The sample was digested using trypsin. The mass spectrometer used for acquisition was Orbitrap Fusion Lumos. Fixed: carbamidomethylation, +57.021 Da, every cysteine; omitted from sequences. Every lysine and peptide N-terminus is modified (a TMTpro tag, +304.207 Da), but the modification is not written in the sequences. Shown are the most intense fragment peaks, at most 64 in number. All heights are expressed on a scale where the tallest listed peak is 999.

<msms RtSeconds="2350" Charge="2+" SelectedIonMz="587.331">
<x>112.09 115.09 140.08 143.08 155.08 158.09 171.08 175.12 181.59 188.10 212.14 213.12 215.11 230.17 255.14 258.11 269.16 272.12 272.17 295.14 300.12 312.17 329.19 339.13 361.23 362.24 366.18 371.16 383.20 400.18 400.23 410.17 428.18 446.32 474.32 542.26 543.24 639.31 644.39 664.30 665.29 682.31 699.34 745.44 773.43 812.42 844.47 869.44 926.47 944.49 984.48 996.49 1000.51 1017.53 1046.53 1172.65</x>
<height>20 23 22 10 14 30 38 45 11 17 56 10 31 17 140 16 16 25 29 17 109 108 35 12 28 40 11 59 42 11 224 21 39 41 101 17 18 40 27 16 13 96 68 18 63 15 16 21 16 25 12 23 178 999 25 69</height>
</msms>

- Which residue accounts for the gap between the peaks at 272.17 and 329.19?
  A difference of 57.02 is observed; it matches glycine (G), residue mass 57.02.

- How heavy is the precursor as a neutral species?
  Neutral mass: 1172.647 Da; formula: (m/z − 1.00728) × 2.

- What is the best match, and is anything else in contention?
  GLPGESGPR
How sure: confident, 98%
Lower-ranked matches: none found

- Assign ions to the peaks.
  y1 +R = 175.12 | y2 +P = 272.17 | y3 +G = 329.19 | y7 = 699.34 | y8 +L = 812.42 | b1 +G = 362.24 | y1-NH3 = 158.09 | y2-NH3 = 255.14 | y3-NH3 = 312.17 | y7-NH3 = 682.31 | imm. R-NH3 = 112.09

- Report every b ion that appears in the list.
  b1.

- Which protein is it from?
  Collagen alpha-2(XI) chain (Col11a2, Q64739), residues 601 to 609.

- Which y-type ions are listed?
  y1, y2, y3, y7 and y8.

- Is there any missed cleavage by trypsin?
  None were missed.